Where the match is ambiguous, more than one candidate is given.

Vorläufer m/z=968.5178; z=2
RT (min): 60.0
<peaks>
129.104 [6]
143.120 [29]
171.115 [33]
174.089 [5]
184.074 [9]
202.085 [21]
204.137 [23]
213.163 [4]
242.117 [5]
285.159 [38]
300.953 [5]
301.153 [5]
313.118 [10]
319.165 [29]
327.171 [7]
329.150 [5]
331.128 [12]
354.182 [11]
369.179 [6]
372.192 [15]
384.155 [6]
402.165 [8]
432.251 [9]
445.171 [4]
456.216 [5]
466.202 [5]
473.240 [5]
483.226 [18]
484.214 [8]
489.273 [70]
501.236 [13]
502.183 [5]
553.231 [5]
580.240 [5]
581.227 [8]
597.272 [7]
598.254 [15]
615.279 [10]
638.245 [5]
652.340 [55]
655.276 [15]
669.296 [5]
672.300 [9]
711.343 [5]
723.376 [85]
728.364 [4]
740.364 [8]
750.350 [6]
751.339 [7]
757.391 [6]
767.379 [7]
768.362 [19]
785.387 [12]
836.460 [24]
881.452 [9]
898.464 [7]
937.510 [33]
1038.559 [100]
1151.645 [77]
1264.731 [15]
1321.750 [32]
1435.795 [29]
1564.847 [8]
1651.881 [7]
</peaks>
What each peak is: y2 +GK at 204.137, y3 +D at 319.165, y4 +L at 432.251, y5 +G at 489.273, y6 +Y at 652.340, y7 +A at 723.376, y8 +I at 836.460, y9 +T at 937.510, y10 +T at 1038.559, y11 +I at 1151.645, y12 +L at 1264.731, y13 +G at 1321.750, y14 +N at 1435.795, y15 +E at 1564.847, y16 +S at 1651.881, b2 +AV at 171.115, b3 +N at 285.159, b4 +S at 372.192, b5 +E at 501.236, b6 +N at 615.279, b7 +G at 672.300, b8 +L at 785.387, y1-H2O at 129.104, y3-H2O at 301.153, b4-H2O at 354.182, b5-H2O at 483.226, b5-NH3 at 484.214, b6-H2O at 597.272, b6-NH3 at 598.254, b7-NH3 at 655.276, b8-H2O at 767.379, b8-NH3 at 768.362, b9-NH3 at 881.452, a2 at 143.120, a5 at 473.240, a8 at 757.391, internal-NS-CO at 174.089, internal-NS-H2O at 184.074, internal-NS at 202.085, internal-NSE-H2O at 313.118, internal-NSE at 331.128, internal-NSEN at 445.171
Interpretation: AVNSENGLITTIAYGLDGK - 0.99
Mods: none; Theoretical neutral mass: 1934.9949 Da; Mass error: +13.5 ppm; Explained intensity: 88%; Bonds covered: 16 of 18; From protein: Glycerol kinase (glpK, A0AAW9JWM7); Protein's organism: Carnobacterium maltaromaticum

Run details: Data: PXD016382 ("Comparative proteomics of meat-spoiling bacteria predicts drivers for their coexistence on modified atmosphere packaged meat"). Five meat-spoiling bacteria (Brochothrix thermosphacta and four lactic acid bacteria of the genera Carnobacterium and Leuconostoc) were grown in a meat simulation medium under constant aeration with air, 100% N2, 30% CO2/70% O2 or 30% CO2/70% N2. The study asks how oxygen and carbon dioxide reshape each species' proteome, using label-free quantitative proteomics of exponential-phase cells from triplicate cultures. The proteins underwent trypsin digestion. Acquisition: HCD on Q Exactive HF-X.